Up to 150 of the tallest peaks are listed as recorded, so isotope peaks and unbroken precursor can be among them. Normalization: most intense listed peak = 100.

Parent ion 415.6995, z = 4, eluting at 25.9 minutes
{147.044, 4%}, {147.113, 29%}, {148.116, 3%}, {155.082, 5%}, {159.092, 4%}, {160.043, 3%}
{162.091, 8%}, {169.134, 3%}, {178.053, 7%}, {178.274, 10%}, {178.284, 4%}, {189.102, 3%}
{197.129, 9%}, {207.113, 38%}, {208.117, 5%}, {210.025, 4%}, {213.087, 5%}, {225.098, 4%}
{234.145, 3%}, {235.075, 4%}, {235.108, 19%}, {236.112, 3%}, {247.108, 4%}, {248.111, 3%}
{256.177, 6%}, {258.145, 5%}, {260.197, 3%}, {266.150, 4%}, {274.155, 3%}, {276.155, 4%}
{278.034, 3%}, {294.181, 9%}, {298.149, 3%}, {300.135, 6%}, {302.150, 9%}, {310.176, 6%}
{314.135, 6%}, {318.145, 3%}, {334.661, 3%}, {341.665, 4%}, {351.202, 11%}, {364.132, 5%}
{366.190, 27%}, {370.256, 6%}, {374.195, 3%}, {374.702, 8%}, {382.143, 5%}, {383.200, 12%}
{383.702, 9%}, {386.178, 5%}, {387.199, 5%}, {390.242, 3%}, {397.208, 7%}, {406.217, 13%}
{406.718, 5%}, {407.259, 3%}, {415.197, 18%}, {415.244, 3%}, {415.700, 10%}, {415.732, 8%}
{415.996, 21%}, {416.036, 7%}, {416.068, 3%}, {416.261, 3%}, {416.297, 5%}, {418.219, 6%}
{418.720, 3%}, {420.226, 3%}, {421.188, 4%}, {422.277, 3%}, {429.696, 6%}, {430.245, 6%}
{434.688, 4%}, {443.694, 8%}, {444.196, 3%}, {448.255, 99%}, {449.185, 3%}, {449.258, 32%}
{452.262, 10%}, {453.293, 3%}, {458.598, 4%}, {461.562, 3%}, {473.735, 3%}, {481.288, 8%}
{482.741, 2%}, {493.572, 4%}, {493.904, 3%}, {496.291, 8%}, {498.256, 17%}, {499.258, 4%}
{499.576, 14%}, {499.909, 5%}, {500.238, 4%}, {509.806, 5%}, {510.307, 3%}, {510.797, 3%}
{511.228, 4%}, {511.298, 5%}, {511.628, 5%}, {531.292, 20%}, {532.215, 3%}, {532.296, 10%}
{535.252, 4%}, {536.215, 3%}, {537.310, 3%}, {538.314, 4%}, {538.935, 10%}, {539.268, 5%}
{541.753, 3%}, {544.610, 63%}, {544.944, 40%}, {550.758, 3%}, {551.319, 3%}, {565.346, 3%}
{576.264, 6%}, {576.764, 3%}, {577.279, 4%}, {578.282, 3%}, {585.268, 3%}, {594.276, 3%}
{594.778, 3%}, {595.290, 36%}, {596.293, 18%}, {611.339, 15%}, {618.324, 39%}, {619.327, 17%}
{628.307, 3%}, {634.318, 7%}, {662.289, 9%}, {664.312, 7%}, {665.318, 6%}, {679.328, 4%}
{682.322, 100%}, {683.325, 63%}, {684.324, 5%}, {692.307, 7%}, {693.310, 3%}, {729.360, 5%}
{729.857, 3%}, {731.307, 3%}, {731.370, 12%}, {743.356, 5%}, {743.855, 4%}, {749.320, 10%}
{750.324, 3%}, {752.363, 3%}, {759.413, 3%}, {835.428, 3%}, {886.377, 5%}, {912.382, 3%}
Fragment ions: y1 +K = 147.113, y2 +Y = 310.176, y3 +S = 397.208, y4 +T = 498.256, y5 +I = 611.339, y6^2+ +H = 374.702, y7 +S = 835.428, y7^2+ = 418.219, y8^2+ +E = 482.741, y11^3+ +RDF = 461.562, y12^3+ +N = 499.576, b7 = 912.382, y6-17 = 731.370, y6-17^2+ = 366.190, y8-18^2+ = 473.735, b4-17 = 532.215, a3 = 406.217, p^4+ = 415.700, y1 isotope = 148.116, y7^2+ isotope = 418.720, y4 isotope = 499.258, y12^3+ isotope = 499.909
Candidates, best first:
1. YNRDFESHITSYK [secure]
Mods: none
Theoretical neutral mass: 1658.7689 Da
Error: +0.0 ppm
Explained intensity: 14%
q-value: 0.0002
Apparently also in the isolation window: FSM[Oxidation]PGFK, charge 2, m/z 415.20; its peaks: b2 = 235.108, y2 = 294.181, y3 = 351.202, b3 = 382.143, y4 = 448.255, b5 = 536.215, y5 = 595.290, y6 = 682.322

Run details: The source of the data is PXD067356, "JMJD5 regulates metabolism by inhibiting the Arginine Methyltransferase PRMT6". Species listed for the study: Homo sapiens and Mus musculus. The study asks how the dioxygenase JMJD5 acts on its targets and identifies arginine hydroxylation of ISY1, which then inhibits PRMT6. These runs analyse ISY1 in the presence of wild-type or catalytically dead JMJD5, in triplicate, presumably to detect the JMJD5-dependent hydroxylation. Experimental condition: genotype: JMJD5 catalytically dead mutant. The protease here was trypsin. Run on Orbitrap Fusion Lumos, fragmented with HCD.